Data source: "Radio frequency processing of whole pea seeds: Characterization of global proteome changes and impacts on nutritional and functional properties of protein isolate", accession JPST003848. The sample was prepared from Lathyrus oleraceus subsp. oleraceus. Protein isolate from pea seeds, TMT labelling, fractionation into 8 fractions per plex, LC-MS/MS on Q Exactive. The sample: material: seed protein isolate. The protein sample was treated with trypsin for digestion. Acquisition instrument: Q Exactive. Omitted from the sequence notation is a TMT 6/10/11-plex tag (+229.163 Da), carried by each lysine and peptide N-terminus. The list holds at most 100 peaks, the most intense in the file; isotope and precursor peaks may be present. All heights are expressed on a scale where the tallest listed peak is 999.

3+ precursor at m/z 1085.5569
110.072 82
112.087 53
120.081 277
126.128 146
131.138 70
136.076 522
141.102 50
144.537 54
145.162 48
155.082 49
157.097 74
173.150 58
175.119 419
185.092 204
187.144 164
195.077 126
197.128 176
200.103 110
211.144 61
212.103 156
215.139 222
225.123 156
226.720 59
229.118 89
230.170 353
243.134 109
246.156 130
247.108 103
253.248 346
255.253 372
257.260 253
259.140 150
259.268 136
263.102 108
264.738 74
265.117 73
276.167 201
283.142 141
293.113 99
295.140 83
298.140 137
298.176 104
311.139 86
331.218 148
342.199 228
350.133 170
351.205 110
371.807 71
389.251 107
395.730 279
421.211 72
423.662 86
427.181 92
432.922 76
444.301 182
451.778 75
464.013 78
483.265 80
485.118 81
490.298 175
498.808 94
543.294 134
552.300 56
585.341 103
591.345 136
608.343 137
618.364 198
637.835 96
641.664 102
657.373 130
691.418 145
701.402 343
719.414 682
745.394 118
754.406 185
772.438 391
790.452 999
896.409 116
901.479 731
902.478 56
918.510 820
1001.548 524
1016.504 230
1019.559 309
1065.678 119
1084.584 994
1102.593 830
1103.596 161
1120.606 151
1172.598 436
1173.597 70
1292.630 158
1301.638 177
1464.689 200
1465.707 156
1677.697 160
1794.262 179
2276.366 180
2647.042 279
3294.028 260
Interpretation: TLSSTAQTTIEIDSLYEGVDFYTTITR
Confidence: 0.99
Mods: only the fixed ones; Calculated monoisotopic mass: 3253.6445 Da; Share of listed intensity explained: 62%; Backbone bonds with an ion: 19 of 26; Observed mass: 3253.649 Da; Stretches of unproven order: I10-L15, G18-V19
Fragment annotation: 175.119 is y1; 276.167 is y2; 389.251 is y3; 490.298 is y4; 591.345 is y5; 754.406 is y6; 901.479 is y7; 1016.504 is y8; 1172.598 is y10; 1301.638 is y11; 1464.689 is y12; 331.218 is b1; 444.301 is b2; 618.364 is b4; 719.414 is b5; 790.452 is b6; 918.510 is b7; 1019.559 is b8; 1120.606 is b9; 259.140 is y2-17; 701.402 is b5-18; 772.438 is b6-18; 1001.548 is b8-18; 1102.593 is b9-18; 691.418 is a5; 157.097 is GV internal; 187.144 is TI-28 internal; 197.128 is TI-18 internal; 200.103 is AQ internal; 215.139 is TI internal; 225.123 is IE-18 internal; 229.118 is ID internal; 243.134 is IE internal; 247.108 is YT-18 internal; 263.102 is DF internal; 265.117 is YT internal; 283.142 is FY-28 internal; 293.113 is YE internal; 311.139 is FY internal; 350.133 is YEG internal; 112.087 is imm. R-17; 120.081 is imm. F; 136.076 is imm. Y; 230.170 is cleaved tag; 126.128 is tag reporter; 131.138 is tag reporter; 902.478 is y7+i; 1103.596 is b9-18+i; 1173.597 is y10+i